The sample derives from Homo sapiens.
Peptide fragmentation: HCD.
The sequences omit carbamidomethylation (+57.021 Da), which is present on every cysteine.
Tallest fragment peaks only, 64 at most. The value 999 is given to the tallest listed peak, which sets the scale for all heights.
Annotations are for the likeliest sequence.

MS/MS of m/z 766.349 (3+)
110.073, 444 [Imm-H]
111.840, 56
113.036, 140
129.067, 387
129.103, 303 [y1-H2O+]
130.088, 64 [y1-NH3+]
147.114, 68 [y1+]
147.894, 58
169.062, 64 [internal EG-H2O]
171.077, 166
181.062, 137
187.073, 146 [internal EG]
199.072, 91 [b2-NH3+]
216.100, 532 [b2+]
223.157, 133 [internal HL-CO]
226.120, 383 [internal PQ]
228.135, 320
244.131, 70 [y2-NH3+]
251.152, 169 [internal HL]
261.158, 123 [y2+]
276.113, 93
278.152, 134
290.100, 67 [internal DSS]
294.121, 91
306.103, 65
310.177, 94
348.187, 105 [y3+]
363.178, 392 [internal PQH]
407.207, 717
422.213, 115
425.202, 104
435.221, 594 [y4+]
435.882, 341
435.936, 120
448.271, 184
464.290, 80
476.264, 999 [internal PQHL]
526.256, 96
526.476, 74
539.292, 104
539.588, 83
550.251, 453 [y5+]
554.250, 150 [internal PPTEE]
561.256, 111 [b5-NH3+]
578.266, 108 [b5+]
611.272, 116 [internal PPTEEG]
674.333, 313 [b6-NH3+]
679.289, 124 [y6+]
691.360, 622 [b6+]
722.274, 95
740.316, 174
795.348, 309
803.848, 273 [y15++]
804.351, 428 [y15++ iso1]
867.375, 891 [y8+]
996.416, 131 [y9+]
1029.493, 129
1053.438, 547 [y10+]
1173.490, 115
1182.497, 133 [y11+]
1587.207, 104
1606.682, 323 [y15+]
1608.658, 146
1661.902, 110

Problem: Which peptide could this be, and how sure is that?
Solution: TNPQHLPPTEEGETSEDSSNK
Probability correct: 99%

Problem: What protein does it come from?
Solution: piRNA biogenesis protein EXD1 (EXD1, Q8NHP7), residues 390 to 410.

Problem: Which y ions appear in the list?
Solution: y1, y2, y3, y4, y5, y6, y8, y9, y10, y11 and y15.

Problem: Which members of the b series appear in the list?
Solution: b2, b5 and b6.

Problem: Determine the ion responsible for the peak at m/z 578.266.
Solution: Identity of m/z 578.266: b5+ - the first 5 residues (TNPQH), charge 1+.